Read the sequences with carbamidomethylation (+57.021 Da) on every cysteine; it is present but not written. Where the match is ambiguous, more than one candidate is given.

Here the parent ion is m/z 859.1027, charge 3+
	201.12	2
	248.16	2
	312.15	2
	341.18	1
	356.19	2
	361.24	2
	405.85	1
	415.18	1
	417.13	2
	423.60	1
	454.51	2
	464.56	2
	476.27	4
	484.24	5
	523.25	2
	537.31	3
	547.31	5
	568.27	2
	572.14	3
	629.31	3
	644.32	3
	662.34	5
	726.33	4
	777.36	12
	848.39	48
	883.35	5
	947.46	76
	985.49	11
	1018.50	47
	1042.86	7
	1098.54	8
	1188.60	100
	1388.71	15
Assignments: y2 (248.16); y3 (361.24); y4 (476.27); y5 (547.31); y6 (662.34); y7 (777.36); y8 (848.39); y9 (947.46); y10 (1018.50); y12 (1188.60); y14 (1388.71); b10 (985.49); y6-18 (644.32); b3-18 (312.15); b5-18 (484.24); b11-18 (1098.54); a2 (201.12); int. NLQ (356.19); int. DADL (415.18)
Sequence: EVTATGANLQMASIGLAVADDADLTK
ID confidence: 90%
Close rivals: n/a
Formula: C108H183N29O41S
Calculated mass: 2574.2847 Da
Precursor mass error: +0.6 ppm
Share of listed intensity explained: 90%
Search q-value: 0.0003
Order not shown by the fragments: E1-Q10, M11-A12, S13-I14, G15-L16, T25-K26

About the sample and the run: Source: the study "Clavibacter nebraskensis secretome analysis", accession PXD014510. Origin (species): Clavibacter nebraskensis NCPPB 2581. Recorded for this sample: material: bacterial secretome; strain: DOAB232 (weakly aggressive); medium: tomato xylem sap (non-host). Enzymatic digestion was performed using trypsin. Data were collected on Q Exactive.